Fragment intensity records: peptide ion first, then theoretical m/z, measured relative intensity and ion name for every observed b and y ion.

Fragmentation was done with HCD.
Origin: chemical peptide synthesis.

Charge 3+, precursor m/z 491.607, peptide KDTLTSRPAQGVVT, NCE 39
120.066	999	y1
219.134	280	y2
244.129	250	b2
345.177	110	b3
401.725	90	b7++
450.251	20	b8++
458.261	70	b4
485.769	120	b9++
549.799	150	b10++
559.309	60	b5
564.822	60	y11++
578.309	549	b11++
627.844	70	b12++
646.341	10	b6
802.442	60	b7
827.473	30	y8
914.505	20	y9
1098.590	180	b10
1128.637	40	y11
1155.612	210	b11
1254.680	30	b12

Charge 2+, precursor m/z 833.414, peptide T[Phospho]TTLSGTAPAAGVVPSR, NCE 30
175.119	30	y1
283.069	30	b2
359.204	410	y3
384.117	60	b3
427.248	20	y9++
458.272	170	y4
557.341	20	y5
614.362	100	y6
641.859	10	y14++
685.399	60	y7
756.436	20	y8
853.489	999	y9
924.526	270	y10
1025.574	150	y11
1082.595	360	y12
1169.627	500	y13
1282.711	90	y14
1383.759	20	y15

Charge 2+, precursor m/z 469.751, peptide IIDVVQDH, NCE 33
156.077	609	y1
227.175	230	b2
271.104	639	y2
342.202	210	b3
399.162	390	y3
441.271	20	b4
498.231	480	y4
597.299	240	y5
712.326	999	y6
825.410	300	y7

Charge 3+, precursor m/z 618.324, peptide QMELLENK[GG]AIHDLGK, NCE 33
147.113	559	y1
159.113	40	y3++
204.134	669	y2
260.106	100	b2
285.156	110	y5++
317.218	619	y3
341.698	60	y6++
389.149	140	b3
432.245	460	y4
498.285	210	y8++
502.233	60	b4
555.307	330	y9++
569.304	999	y5
619.828	260	y10++
676.370	360	y11++
682.388	450	y6
732.912	160	y12++
753.425	699	y7
797.433	120	y13++
858.403	60	b7
995.563	180	y8
1109.606	220	y9
1238.649	150	y10

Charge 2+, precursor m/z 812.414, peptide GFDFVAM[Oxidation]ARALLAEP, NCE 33
116.071	999	y1
205.097	190	b2
245.113	50	y2
320.124	649	b3
467.193	150	b4
506.239	30	b9++
541.758	100	b10++
566.261	90	b5
598.300	90	b11++
637.298	60	b6
840.494	100	y8
987.529	60	y9
1011.472	80	b9
1058.566	280	y10
1082.509	140	b10
1157.635	100	y11
1195.593	290	b11
1304.703	80	y12
1308.677	140	b12
1379.714	190	b13
1508.757	170	b14

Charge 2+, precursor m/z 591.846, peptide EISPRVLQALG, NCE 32
189.123	260	y2
243.134	110	b2
260.160	20	y3
330.166	40	b3
462.269	80	b8++
497.788	70	b9++
583.320	20	b5
682.388	40	b6
795.472	140	b7
853.525	170	y8
923.531	350	b8
940.557	440	y9
994.568	999	b9

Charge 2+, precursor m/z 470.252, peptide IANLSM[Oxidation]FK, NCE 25
147.113	20	y1
185.128	490	b2
294.181	40	y2
299.171	200	b3
378.191	40	y6++
412.255	20	b4
413.710	20	y7++
441.217	50	y3
528.249	360	y4
641.333	210	y5
755.376	999	y6
826.413	639	y7

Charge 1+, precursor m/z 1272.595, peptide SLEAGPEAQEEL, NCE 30
132.102	50	y1
201.123	90	b2
401.203	70	b4
518.246	170	y4
589.283	110	y5
755.357	370	b8
815.378	999	y7
872.400	579	y8
883.416	340	b9
943.437	200	y9
1012.458	220	b10
1141.501	120	b11

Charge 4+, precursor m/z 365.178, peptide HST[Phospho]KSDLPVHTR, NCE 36
175.119	460	y1
207.116	200	y3++
225.098	529	b2
246.094	150	b6+++
256.651	40	y4++
276.167	539	y2
305.177	400	y5++
361.719	30	y6++
413.226	999	y3
512.294	490	y4
609.347	919	y5
722.431	50	y6
924.490	20	y8